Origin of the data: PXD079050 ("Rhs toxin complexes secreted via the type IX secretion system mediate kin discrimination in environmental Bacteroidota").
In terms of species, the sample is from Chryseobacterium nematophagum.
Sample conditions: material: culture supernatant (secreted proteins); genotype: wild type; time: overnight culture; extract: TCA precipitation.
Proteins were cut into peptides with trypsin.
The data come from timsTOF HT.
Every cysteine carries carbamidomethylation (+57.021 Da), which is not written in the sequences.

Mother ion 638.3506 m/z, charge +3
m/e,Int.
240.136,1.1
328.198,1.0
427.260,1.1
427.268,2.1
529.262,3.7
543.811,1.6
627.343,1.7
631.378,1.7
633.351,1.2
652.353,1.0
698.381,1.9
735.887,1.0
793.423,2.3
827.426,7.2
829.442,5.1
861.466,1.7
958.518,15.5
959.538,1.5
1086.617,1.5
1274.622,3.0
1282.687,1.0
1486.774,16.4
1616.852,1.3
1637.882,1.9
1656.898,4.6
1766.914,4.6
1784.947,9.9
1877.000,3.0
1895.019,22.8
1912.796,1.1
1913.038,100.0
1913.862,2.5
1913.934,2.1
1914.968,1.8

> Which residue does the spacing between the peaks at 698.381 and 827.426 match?
Observed 129.045, residue mass 129.043, matched to glutamate (E).

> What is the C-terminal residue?
K, lysine.

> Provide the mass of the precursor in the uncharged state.
1912.030 Da, from (m/z − 1.00728) × 3.

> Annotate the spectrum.
631.378 = y5, 861.466 = y7, 958.518 = y8, 1086.617 = y9, 543.811 = y9(2+), 1486.774 = y13, 793.423 = y14(2+), 1656.898 = y15, 1784.947 = y16, 328.198 = b3, 427.268 = b4, 698.381 = b7, 827.426 = b8, 1637.882 = b15, 1766.914 = b16, 240.136 = b2-NH3, 1913.038 = p, 529.262 = int PSSEK

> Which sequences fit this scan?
{"KQAVPSSEKPTEQKVEK": 0.99}

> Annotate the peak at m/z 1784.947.
The peak at m/z 1784.947 is assigned to y16, which represents the last 16 residues (QAVPSSEKPTEQKVEK), charge 1+.

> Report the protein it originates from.
Dihydrolipoamide acetyltransferase component of pyruvate dehydrogenase complex (D1632_10155, A0A3M7LB03), residues 214 to 230.

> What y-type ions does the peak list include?
y5, y7, y8, y9, y13, y14, y15 and y16.